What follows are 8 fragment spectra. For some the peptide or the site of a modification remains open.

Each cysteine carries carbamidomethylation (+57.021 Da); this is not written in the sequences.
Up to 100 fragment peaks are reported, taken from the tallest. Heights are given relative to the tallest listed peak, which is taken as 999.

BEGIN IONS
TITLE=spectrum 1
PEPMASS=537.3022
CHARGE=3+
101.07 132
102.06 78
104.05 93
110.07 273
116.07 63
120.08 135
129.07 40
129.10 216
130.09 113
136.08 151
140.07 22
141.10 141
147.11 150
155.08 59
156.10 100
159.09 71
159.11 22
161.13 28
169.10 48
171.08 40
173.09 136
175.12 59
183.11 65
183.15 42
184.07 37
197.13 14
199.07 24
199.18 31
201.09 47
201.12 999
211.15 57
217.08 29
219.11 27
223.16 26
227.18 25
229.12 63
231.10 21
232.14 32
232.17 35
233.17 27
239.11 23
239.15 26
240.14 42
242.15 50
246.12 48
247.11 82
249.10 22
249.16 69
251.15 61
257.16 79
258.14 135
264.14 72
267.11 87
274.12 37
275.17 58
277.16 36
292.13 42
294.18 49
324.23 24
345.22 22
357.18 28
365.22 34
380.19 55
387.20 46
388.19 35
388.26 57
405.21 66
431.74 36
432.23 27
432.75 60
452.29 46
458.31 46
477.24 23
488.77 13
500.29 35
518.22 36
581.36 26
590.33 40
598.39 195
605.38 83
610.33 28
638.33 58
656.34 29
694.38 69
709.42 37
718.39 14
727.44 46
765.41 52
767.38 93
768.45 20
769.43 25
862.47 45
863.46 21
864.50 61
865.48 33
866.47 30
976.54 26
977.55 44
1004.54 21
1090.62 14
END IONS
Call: DIQYLLHEPLLQK
Posterior probability: 0.99
Runners-up: none in contention
Annotated peaks:
Q immonium	101.07
E immonium	102.06
H immonium	110.07
y(1)-18	129.10
y(1)-17	130.09
Y immonium	136.08
y(1)	147.11
a(2)	201.12
b(2)	229.12
y(2)-18	257.16
y(2)-17	258.14
y(2)	275.17
internal PLL	324.23
b(3)	357.18
internal LHE	380.19
y(3)	388.26
internal IQY	405.21
y(7)^2	432.75
internal PLLQ	452.29
internal LHEP	477.24
y(5)-17	581.36
y(5)	598.39
y(6)-18	709.42
y(6)	727.44
y(7)	864.50

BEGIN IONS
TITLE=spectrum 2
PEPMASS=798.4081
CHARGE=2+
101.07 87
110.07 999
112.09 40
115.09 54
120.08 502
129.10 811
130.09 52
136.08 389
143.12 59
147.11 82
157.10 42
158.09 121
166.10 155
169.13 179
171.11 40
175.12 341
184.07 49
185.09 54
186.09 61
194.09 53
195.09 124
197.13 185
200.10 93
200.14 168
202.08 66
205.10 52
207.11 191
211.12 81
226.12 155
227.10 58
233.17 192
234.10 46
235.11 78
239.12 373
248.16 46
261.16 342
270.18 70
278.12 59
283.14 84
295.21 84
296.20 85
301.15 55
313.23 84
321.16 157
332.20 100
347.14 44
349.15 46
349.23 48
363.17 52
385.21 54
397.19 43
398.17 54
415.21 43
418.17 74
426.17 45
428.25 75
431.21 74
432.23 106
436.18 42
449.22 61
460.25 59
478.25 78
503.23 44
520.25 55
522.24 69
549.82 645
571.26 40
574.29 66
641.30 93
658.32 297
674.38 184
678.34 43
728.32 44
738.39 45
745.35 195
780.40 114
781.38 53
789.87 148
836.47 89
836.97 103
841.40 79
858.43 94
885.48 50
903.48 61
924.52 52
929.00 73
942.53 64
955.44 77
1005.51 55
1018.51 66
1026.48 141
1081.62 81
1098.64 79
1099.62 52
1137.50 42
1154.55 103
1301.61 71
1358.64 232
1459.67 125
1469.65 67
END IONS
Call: AKLDYFLSPEGNNK
Posterior probability: 0.99
Runners-up: none in contention
Annotated peaks:
F immonium	120.08
y(1)-18	129.10
y(1)-17	130.09
Y immonium	136.08
y(1)	147.11
b(2)	200.14
y(2)	261.16
b(3)-18	295.21
b(3)-17	296.20
b(3)	313.23
internal PEGN	398.17
internal DYF	426.17
b(4)	428.25
y(4)	432.23
b(5)-17	574.29
y(6)-17	641.30
y(6)	658.32
y(7)-17	728.32
b(6)	738.39
y(7)	745.35
y(8)-17	841.40
y(8)	858.43
y(9)	1005.51
b(9)-17	1018.51

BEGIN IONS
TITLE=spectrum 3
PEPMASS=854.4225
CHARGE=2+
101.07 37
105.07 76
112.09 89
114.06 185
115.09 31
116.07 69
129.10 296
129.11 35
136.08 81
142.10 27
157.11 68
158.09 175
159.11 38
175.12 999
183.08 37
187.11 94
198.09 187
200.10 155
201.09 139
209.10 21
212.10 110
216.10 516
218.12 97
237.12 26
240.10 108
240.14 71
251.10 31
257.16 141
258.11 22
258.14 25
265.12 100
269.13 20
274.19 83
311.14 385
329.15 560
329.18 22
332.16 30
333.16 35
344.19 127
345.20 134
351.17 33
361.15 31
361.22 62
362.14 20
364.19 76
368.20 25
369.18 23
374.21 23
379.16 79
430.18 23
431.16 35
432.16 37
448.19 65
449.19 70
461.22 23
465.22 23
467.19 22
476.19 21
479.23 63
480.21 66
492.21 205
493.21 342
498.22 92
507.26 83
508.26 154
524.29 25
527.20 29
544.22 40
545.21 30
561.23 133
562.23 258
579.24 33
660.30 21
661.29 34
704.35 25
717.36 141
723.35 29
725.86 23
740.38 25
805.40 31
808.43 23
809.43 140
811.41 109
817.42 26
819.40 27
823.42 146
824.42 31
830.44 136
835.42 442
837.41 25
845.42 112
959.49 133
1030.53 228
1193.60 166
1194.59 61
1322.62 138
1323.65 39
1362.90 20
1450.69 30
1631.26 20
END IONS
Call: QEKEYAELSQQAQR
Posterior probability: 0.99
Runners-up: none in contention
Annotated peaks:
a(1)	101.07
R-17 immonium	112.09
R immonium	129.11
Y immonium	136.08
y(1)-18	157.11
y(1)-17	158.09
y(1)	175.12
b(2)-18	240.10
b(2)	258.11
internal LSQ	329.18
b(3)-18	368.20
b(3)-17	369.18
y(3)	374.21
b(4)-17	498.22
y(9)-17^2	507.26
b(5)-18	660.30
b(5)-17	661.29
y(6)	717.36
y(12)^2	725.86
y(7)	830.44
prec-18^2	845.42
y(8)	959.49
y(9)	1030.53
y(10)	1193.60
y(11)	1322.62

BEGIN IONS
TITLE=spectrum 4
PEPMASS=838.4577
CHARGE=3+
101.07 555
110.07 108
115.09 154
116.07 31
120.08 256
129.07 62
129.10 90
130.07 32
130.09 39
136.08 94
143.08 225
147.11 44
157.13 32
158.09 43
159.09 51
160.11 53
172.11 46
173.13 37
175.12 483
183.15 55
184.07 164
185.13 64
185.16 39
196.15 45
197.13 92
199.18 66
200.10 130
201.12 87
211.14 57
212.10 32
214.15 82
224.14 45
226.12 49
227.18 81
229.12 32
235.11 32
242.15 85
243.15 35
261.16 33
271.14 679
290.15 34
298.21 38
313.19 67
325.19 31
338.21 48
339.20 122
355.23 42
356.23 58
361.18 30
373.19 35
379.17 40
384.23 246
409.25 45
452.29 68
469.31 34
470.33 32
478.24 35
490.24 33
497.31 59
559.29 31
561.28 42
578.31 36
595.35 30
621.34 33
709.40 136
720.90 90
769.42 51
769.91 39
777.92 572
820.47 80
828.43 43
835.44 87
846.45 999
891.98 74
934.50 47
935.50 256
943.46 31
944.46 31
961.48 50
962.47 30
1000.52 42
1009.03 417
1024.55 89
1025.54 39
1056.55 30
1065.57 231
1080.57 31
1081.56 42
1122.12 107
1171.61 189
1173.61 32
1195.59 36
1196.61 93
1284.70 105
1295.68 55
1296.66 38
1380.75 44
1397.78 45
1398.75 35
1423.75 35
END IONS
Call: AAQLLFSLDNPLLRDPQFLADR
Posterior probability: 0.99
Runners-up: none in contention
Annotated peaks:
Q immonium	101.07
a(2)	115.09
F immonium	120.08
b(2)	143.08
internal LA-28	157.13
y(1)-17	158.09
internal AQ-28	172.11
internal SL-28	173.13
y(1)	175.12
internal PL-28	183.15
internal LA	185.13
internal LL-28	199.18
internal AQ	200.10
internal SL	201.12
internal PL	211.14
internal NP	212.10
internal QL-28	214.15
internal PQ	226.12
internal LL	227.18
internal LD	229.12
internal FS	235.11
internal QL	242.15
a(3)	243.15
internal LF	261.16
b(3)	271.14
y(2)	290.15
internal AQL	313.19
internal NPL	325.19
internal QLL	355.23
a(4)	356.23
y(3)	361.18
internal PQF	373.19
b(4)	384.23
a(5)	469.31
b(5)	497.31
y(9)^2	559.29
internal PLLRD	595.35
y(5)	621.34
y(12)^2	720.90
y(13)-17^2	769.42
y(13)^2	777.92
y(14)^2	835.44
y(7)	846.45
y(15)^2	891.98
y(16)^2	935.50
y(8)-18	943.46
y(8)-17	944.46
y(8)	961.48
y(17)-17^2	1000.52
y(17)^2	1009.03
y(18)^2	1065.57
y(19)^2	1122.12

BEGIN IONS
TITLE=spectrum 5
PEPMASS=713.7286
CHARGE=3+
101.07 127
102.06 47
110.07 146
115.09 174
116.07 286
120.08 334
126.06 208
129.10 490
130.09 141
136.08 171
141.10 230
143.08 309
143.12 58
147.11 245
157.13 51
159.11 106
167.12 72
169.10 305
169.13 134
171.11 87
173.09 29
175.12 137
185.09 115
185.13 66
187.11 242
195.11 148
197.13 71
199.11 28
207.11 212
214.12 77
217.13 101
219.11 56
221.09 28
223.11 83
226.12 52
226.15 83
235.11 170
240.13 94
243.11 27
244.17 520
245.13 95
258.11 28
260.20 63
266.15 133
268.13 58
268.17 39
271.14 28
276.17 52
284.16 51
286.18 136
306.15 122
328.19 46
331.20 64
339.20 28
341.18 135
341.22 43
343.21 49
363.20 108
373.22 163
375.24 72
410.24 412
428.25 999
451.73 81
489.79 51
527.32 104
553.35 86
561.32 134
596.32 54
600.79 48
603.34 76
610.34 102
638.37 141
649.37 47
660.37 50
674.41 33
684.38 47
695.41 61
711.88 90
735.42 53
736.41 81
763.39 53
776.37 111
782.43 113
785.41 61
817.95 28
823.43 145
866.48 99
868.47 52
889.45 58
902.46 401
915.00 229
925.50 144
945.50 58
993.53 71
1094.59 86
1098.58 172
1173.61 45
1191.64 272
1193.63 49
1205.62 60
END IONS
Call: AAAPPPAPFKPTGLSSGANFIK
Posterior probability: 0.99
Runners-up: none in contention
Annotated peaks:
a(2)	115.09
F immonium	120.08
y(1)-18	129.10
y(1)-17	130.09
b(2)	143.08
y(1)	147.11
b(3)	214.12
internal AAP	240.13
internal GAN	243.11
y(2)	260.20
internal APP	266.15
internal APPP	363.20
internal PFK	373.22
y(12)^2	596.32
internal PPAPFK	638.37
y(6)	649.37
y(13)^2	660.37
y(7)	736.41
y(15)^2	782.43
y(16)^2	817.95
y(8)	823.43
y(17)^2	866.48
y(18)^2	915.00
y(10)	993.53
y(11)	1094.59
y(12)-18	1173.61
y(12)	1191.64

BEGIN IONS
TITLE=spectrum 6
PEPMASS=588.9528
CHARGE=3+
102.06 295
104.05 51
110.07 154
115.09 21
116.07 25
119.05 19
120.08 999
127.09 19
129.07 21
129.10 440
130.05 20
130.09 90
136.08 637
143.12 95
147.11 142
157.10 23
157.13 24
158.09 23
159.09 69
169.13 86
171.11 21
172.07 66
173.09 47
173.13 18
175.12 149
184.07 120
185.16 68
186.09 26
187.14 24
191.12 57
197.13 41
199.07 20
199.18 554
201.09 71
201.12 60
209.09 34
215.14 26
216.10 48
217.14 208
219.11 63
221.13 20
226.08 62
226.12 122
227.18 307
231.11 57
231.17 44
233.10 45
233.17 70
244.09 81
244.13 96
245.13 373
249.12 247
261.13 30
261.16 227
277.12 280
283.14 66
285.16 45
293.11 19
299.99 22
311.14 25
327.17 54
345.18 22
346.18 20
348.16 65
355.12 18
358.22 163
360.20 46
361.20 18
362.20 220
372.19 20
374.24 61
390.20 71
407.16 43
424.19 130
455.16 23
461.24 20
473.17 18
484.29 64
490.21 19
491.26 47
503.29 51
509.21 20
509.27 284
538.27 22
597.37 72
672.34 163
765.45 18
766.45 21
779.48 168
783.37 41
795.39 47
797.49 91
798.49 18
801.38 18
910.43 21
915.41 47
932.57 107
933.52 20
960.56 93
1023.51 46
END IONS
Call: LIFEFAENEYFTNK
Posterior probability: 0.99
Runners-up: none in contention
Annotated peaks:
E immonium	102.06
F immonium	120.08
y(1)-18	129.10
y(1)-17	130.09
Y immonium	136.08
y(1)	147.11
y(3)-17^2	173.09
internal FA-28	191.12
a(2)	199.18
internal AE	201.09
internal TN	216.10
internal FA	219.11
internal FT-28	221.13
internal EN-18	226.08
b(2)	227.18
internal FT-18	231.11
internal EN	244.09
y(2)-17	244.13
internal FT	249.12
y(2)	261.16
internal FE	277.12
internal YF-28	283.14
internal EY	293.11
internal YF	311.14
y(3)-17	345.18
internal EFA	348.16
y(3)	362.20
internal IFE-18	372.19
b(3)	374.24
internal IFE	390.20
internal NEY	407.16
internal FEF	424.19
y(4)-18	491.26
b(4)	503.29
y(4)	509.27
y(5)	672.34
y(6)-18	783.37
y(6)	801.38
y(7)	915.41

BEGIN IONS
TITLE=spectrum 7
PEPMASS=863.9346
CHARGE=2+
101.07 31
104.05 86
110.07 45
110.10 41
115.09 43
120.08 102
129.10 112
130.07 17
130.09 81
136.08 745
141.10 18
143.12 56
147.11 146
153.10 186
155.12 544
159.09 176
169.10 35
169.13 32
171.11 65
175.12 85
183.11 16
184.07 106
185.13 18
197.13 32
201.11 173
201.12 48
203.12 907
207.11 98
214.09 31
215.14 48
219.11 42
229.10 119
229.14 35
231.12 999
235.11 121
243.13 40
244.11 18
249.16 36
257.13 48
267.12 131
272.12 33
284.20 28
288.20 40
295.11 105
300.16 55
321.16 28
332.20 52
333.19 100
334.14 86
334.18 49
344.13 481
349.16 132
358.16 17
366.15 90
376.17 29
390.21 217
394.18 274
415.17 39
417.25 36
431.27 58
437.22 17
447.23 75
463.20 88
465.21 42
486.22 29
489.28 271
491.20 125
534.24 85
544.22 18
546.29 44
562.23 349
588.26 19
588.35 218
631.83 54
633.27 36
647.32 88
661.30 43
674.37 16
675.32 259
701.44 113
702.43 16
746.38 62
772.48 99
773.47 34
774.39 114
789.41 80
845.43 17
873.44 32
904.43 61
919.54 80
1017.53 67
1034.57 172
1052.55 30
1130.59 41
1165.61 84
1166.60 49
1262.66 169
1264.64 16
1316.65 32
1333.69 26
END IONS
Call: VMYAPMDFAIVVGWK
Posterior probability: 0.99
Runners-up: none in contention
Annotated peaks:
M immonium	104.05
F immonium	120.08
y(1)-18	129.10
y(1)-17	130.09
Y immonium	136.08
internal AP-28	141.10
y(1)	147.11
W immonium	159.09
internal AP	169.10
internal AI	185.13
internal PM-28	201.11
a(2)	203.12
internal YA-28	207.11
internal FA	219.11
internal PM	229.10
b(2)	231.12
internal YA	235.11
internal GW	244.11
internal MY-28	267.12
internal AIV	284.20
internal MY	295.11
internal FAI	332.20
y(2)	333.19
internal DFA	334.14
internal PMD	344.13
internal MYA	366.15
b(3)-18	376.17
y(3)	390.21
b(3)	394.18
internal APMD	415.17
internal FAIV	431.27
a(4)	437.22
internal DFAI	447.23
internal MYAP	463.20
b(4)	465.21
y(4)	489.28
internal PMDF	491.20
internal PMDFA	562.23
y(5)	588.35
y(11)^2	631.83
internal PMDFAI	675.32
y(6)	701.44
y(7)	772.48
y(8)	919.54
y(9)	1034.57
y(10)	1165.61
y(11)	1262.66
y(12)	1333.69

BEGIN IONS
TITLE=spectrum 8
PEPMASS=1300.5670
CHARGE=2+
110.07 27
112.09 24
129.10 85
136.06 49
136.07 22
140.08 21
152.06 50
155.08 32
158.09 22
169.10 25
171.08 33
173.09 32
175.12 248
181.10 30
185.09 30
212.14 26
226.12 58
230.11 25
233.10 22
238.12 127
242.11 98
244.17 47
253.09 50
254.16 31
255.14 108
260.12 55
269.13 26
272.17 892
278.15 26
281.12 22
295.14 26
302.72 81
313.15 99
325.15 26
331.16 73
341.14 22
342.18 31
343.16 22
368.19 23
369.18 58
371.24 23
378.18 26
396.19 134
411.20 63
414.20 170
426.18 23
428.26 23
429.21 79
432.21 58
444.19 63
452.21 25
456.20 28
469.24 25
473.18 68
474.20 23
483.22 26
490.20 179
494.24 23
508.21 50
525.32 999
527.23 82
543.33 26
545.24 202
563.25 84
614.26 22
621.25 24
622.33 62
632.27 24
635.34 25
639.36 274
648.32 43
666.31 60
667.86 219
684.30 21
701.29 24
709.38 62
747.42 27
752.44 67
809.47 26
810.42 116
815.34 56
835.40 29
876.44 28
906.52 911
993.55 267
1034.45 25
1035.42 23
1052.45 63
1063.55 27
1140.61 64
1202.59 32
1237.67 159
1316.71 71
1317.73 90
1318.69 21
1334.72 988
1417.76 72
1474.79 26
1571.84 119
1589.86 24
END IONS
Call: TSAATMSS[+79.9663]NPGT[+79.9663]PPFSPGLNPGVPR
Posterior probability: 0.50
Runners-up: TSAATMS[+79.9663]SNPGT[+79.9663]PPFSPGLNPGVPR, probability 0.45
Too few site-determining ions to place the modification firmly.
Annotated peaks under the best match:
R-17 immonium	112.09
internal PG	155.08
y(1)-17	158.09
b(2)-18	171.08
internal AT	173.09
y(1)	175.12
internal SP	185.09
internal SAA	230.11
internal TM	233.10
b(3)-18	242.11
y(2)-18	254.16
y(2)-17	255.14
b(3)	260.12
internal NPG	269.13
y(2)	272.17
b(4)-18	313.15
b(4)	331.16
internal PPF	342.18
internal NPGV	368.19
y(3)	371.24
b(5)-18	414.20
y(4)	428.26
internal PPFS	429.21
b(5)	432.21
y(5)	525.32
b(6)-18	545.24
b(6)	563.25
y(6)-17	622.33
b(7)-18	632.27
y(6)	639.36
y(13)^2	667.86
y(14)-98^2	709.38
y(7)	752.44
y(8)	809.47
y(16)^2	835.40
y(9)	906.52
y(10)	993.55
y(11)	1140.61
y(12)	1237.67
y(13)-18	1316.71
y(13)	1334.72
y(14)-98	1417.76
y(15)-98	1474.79
y(16)-98	1571.84

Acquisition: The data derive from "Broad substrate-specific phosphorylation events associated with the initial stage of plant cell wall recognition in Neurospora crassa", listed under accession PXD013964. Organism(s): Neurospora crassa. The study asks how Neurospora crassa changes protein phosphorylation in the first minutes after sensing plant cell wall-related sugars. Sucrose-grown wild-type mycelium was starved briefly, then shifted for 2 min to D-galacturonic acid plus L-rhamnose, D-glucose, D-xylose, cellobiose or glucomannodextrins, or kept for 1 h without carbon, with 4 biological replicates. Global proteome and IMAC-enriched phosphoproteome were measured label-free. Proteins were digested with trypsin. The instrument used was Q Exactive.